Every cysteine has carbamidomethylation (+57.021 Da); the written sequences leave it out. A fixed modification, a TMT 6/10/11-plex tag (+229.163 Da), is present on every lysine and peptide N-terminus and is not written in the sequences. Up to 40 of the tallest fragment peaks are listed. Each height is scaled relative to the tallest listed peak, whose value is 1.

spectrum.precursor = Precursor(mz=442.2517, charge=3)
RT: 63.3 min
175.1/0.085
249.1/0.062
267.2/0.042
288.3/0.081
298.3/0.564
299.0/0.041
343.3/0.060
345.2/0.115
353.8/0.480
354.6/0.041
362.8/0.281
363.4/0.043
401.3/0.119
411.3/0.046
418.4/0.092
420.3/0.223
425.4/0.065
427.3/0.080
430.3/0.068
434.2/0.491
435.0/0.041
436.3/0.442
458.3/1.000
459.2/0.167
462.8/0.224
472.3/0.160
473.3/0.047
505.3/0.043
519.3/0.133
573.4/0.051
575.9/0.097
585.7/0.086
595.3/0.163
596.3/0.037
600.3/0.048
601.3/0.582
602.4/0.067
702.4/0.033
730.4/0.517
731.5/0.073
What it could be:
1. LEEEHGLIR	99%
PTMs: only the fixed ones; Formula: C55[13C]4H98N15[15N]O18; Calculated mass: 1323.7350 Da; Mass error: -1.3 ppm; Explained intensity: 87%; Bonds covered: 8 of 8
Peak assignments:
y1	175.1
y2	288.3
y5++	298.3
b1	343.3
y6-H2O++	353.8
y6++	362.8
y3	401.3
y7-H2O++	418.4
b5-H2O++	425.4
y7++	427.3
b5++	434.2
precursor-H2O+++	436.3
y4	458.3
y4 isotope	459.2
b6++	462.8
b2	472.3
b2 isotope	473.3
b7++	519.3
a3	573.4
b8++	575.9
y5	595.3
y5 isotope	596.3
b3	601.3
b3 isotope	602.4
b4	730.4
b4 isotope	731.5

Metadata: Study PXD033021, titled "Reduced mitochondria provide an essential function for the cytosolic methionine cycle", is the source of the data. This sample is of Paratrimastix pyriformis origin. Conditions of this sample: material: cells; tmt channels: differential centrifugation subcellular fractions (LOPIT). The peptides come from proteins digested with trypsin. Run on Orbitrap Fusion, fragmented with CID. Fragment m/z values are accurate only to about 0.5.